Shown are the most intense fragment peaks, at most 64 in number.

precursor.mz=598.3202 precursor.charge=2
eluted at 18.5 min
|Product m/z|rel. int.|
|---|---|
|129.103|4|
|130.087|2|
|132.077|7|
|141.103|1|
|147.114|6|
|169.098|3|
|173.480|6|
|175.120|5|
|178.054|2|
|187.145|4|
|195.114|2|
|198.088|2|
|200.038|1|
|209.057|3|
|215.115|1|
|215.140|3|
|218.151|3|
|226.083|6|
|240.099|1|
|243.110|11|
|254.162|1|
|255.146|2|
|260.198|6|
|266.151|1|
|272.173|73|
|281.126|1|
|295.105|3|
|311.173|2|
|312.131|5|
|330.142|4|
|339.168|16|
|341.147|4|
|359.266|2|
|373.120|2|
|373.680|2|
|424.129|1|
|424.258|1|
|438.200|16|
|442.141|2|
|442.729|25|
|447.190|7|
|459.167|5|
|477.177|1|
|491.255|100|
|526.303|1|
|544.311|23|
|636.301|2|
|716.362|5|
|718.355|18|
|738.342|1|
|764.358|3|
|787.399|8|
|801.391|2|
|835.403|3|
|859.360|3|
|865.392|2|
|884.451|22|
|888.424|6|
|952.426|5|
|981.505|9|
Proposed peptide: LTPPAGDPTQAK
How sure: almost certain
Elemental formula: C52H86N14O18 | Calculated mass: 1194.6245 Da | Error: +1.2 ppm | Cleavages seen: 7 of 11 | Taxon: Nitratidesulfovibrio vulgaris | Measured neutral mass: 1194.626 Da
Peaks accounted for: 129.103: y1-H2O, 130.087: y1-NH3, 141.103: PA-CO internal, 147.114: y1, 169.098: PA internal, 187.145: a2, 195.114: PP internal, 215.140: b2, 218.151: y2, 266.151: PPA internal, 341.147: PAGD internal, 438.200: PPAGD internal, 442.729: y9 2+, 491.255: y10 2+, 526.303: y5-H2O, 544.311: y5, 716.362: y7, 787.399: y8, 884.451: y9, 981.505: y10
Further peaks fit a co-eluting peptide: NQSM[Oxidation]PAYDPR/2 at m/z 597.76, with 175.120: y1, 243.110: b2, 272.173: y2, 330.142: b3, 477.177: b4, 718.355: y6, 865.392: y7, 952.426: y8

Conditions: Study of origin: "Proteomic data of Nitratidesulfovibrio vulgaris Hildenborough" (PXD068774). Organism of origin: Nitratidesulfovibrio vulgaris str. Hildenborough. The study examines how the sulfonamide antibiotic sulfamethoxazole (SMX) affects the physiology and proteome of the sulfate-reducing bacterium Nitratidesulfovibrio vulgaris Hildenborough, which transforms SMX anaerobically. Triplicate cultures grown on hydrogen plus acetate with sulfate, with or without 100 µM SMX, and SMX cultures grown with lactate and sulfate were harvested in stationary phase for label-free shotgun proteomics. Sample details: strain: Hildenborough DSM 644; material: whole cell pellet; treatment: no sulfamethoxazole; dose: 0 µM; medium: hydrogen, acetate, sulfate; time: day 31, late stationary phase; extract: tryptic digest of crude extract. The peptides result from digestion with trypsin. MS2 spectra: HCD, acquired on Orbitrap Fusion.